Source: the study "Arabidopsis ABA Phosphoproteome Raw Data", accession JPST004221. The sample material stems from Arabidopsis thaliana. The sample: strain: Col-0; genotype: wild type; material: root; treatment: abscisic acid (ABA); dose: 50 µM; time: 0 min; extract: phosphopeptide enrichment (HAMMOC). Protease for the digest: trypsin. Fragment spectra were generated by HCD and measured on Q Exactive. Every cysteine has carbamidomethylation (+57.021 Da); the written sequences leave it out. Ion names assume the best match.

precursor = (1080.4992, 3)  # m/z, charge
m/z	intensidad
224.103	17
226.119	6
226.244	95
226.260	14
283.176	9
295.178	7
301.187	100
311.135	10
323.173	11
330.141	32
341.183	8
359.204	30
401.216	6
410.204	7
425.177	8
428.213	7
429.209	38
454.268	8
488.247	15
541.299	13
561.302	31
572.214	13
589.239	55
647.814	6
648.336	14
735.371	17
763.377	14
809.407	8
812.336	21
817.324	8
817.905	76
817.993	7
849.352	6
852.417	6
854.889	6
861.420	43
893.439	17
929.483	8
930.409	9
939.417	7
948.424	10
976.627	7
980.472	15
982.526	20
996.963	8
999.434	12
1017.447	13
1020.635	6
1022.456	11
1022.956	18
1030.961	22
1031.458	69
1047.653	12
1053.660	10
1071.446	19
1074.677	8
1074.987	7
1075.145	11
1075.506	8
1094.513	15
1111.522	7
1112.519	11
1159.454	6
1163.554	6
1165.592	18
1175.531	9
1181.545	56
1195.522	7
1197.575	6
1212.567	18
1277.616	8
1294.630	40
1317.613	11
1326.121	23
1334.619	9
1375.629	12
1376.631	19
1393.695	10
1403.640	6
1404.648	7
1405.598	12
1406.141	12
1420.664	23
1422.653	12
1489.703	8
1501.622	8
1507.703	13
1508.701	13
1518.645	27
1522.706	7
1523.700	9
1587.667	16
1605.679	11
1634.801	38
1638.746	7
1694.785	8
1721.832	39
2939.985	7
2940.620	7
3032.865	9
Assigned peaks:
m/z 283.176: y3-H2O
m/z 301.187: y3
m/z 330.141: b3
m/z 341.183: int PGSV
m/z 401.216: a4
m/z 410.204: y8-NH3++
m/z 429.209: b4
m/z 454.268: int PGSVI
m/z 541.299: int PGSVIS
m/z 561.302: y5
m/z 572.214: b5-NH3
m/z 589.239: b5
m/z 647.814: y13++
m/z 648.336: y6
m/z 735.371: y7
m/z 812.336: b8-H3PO4
m/z 817.905: y17++
m/z 852.417: y18-H2O++
m/z 861.420: y18++
m/z 893.439: y9
m/z 980.472: y10
m/z 1094.513: y11
m/z 1165.592: y25++
m/z 1181.545: y12
m/z 1294.630: y13
m/z 1317.613: y28-NH3++
m/z 1326.121: y28++
m/z 1393.695: y14
m/z 1406.141: y29++
m/z 1420.664: b15-H3PO4
m/z 1501.622: b15-NH3
m/z 1507.703: b16-H3PO4
m/z 1508.701: b16-H3PO4 isotope
m/z 1518.645: b15
m/z 1587.667: b16-H2O
m/z 1605.679: b16
m/z 1634.801: y17
m/z 1721.832: y18
Best match: SNQVCPGS(ph)PGGGNLISPGSVISNSGTSSPYPGK (99%)
Chemical formula: C132H212N39O52PS
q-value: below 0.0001
Measured neutral mass: 3238.476 Da
Residues the ladder does not order: S1-Q3, P6-S8, P9-I15, P17-S19, G25-T26, P29-Y30, P31-K33